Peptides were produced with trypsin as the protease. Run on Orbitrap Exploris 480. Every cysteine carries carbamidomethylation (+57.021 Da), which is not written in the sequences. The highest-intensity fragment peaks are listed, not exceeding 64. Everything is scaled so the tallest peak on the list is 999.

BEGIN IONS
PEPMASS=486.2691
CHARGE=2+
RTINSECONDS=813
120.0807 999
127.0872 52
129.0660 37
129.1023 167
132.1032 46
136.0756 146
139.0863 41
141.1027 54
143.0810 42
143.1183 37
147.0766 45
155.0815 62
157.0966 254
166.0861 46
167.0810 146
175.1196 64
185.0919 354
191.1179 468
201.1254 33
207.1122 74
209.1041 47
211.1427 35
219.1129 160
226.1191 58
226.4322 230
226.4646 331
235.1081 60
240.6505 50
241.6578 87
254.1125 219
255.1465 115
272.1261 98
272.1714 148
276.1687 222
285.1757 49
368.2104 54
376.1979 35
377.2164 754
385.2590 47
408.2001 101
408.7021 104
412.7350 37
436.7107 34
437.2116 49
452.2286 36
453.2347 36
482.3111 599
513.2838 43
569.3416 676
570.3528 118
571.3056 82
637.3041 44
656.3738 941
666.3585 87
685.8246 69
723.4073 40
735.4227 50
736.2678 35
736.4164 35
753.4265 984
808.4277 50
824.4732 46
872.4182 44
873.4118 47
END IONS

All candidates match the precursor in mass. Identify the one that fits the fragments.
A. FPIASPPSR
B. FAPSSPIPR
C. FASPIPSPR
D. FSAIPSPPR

B, that is, FAPSSPIPR.

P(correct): 99%
Fragment annotation: F immonium (120.0807), internal PS-CO (157.0966), internal PS-H2O (167.0810), y1 (175.1196), internal PS (185.0919), a2 (191.1179), internal PI (211.1427), b2 (219.1129), y4^2+ (241.6578), internal PSS-H2O (254.1125), y2-NH3 (255.1465), internal PSS (272.1261), y2 (272.1714), y5-H2O^2+ (276.1687), y5^2+ (285.1757), y7-H2O^2+ (368.2104), y7^2+ (377.2164), y3 (385.2590), y8^2+ (412.7350), y4 (482.3111), y5 (569.3416), y6 (656.3738), y7-H2O (735.4227), y7 (753.4265), y8 (824.4732)